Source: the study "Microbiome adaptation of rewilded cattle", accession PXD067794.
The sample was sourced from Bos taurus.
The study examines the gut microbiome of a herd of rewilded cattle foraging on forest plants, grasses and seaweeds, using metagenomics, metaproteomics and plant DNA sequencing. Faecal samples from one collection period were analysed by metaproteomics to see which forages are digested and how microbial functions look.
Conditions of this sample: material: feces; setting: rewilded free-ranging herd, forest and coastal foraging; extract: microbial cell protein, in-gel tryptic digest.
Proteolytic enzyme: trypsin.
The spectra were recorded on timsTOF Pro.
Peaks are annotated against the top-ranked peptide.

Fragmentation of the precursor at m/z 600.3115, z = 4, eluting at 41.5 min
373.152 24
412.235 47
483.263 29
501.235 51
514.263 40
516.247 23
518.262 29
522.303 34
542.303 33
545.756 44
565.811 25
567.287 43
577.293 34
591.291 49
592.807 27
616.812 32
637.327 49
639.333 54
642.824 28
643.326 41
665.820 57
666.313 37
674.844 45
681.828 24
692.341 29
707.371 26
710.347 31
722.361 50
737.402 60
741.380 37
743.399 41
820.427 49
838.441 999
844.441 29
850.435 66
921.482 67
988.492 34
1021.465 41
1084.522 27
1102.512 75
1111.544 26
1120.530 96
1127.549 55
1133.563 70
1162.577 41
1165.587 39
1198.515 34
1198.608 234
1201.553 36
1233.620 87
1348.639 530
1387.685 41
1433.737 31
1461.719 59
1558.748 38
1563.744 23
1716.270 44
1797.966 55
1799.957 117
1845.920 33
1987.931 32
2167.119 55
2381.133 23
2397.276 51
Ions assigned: y7 = 838.441; b14 = 1348.639; b12 = 1120.530; b13 = 1233.620; b12-H2O = 1102.512; b15 = 1461.719; b14-H2O²⁺ = 665.820; b15-H2O²⁺ = 722.361; y7-H2O = 820.427; y3 = 412.235; b11 = 1021.465; b14-NH3²⁺ = 666.313; y6 = 741.380; a15 = 1433.737
Best candidate: AGGM(ox)ATTGKETVLDIVPTDIHQK (prob. 90%)
Formula: C102H172N28O36S
Calculated monoisotopic mass: 2397.2210 Da
Explained intensity: 50%
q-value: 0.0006
Source protein: Fructose-1,6-bisphosphatase 1 (FBP1, Q3SZB7)
Position in protein: 292-314
Measured neutral mass: 2397.217 Da